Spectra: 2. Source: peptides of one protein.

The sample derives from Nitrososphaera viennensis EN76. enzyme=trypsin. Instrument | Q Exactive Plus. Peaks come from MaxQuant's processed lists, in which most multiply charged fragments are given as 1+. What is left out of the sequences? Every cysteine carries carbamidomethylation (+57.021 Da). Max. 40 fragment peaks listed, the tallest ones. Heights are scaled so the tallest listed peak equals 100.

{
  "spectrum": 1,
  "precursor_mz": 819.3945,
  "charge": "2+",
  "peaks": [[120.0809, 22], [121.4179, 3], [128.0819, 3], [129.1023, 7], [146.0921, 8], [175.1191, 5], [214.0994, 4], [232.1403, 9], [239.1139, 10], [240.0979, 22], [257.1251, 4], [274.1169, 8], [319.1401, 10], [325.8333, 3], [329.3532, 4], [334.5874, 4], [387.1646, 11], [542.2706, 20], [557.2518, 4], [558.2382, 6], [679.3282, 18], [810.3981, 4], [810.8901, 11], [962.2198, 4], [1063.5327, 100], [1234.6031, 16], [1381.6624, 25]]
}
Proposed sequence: QQFGNPSSIHYFGR
Estimated probability: 0.99
Lower-ranked matches: none
Ions assigned: 120.0809 imm(F), 175.1191 y1, 232.1403 y2, 239.1139 b2-H2O, 240.0979 b2-NH3, 257.1251 b2, 319.1401 internal FGN, 387.1646 b3-NH3, 542.2706 y4, 557.2518 b5-H2O, 558.2382 b5-NH3, 679.3282 y5, 810.3981 prec-H2O++, 810.8901 prec-NH3++, 1063.5327 y9, 1234.6031 y11, 1381.6624 y12

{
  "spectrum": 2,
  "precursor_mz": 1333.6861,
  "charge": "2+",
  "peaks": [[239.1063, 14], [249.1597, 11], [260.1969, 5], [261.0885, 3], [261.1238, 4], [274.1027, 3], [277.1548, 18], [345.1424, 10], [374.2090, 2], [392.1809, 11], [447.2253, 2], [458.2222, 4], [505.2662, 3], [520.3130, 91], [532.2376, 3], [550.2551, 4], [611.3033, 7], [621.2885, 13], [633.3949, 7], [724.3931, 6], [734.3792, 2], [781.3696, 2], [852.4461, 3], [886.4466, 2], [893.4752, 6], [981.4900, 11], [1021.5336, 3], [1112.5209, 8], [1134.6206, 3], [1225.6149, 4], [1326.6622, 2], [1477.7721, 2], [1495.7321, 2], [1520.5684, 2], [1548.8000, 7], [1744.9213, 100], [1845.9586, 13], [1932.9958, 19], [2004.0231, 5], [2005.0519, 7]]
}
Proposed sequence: IYLDSAASTPVADEVIQEMIPYLK
Estimated probability: 0.98
Lower-ranked matches: none
Ions assigned: 249.1597 a2, 260.1969 y2, 261.0885 internal EM, 261.1238 internal PY, 274.1027 internal DSA, 277.1548 b2, 345.1424 internal DSAA, 374.2090 internal IPY, 392.1809 internal YLD, 505.2662 b4, 520.3130 y4, 611.3033 internal PVADEV, 633.3949 y5, 734.3792 b7, 893.4752 y7, 1021.5336 y8, 1134.6206 y9, 1477.7721 y12, 1548.8000 y13, 1744.9213 y15, 1845.9586 y16, 1932.9958 y17, 2004.0231 y18

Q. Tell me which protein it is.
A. cysteine desulfurase (iscS, A0A060HK03).

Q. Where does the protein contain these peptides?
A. IYLDSAASTPVADEVIQEMIPYLK (6-29), QQFGNPSSIHYFGR (30-43).

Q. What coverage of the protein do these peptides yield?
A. That is 38 of 395 residues, so 10%.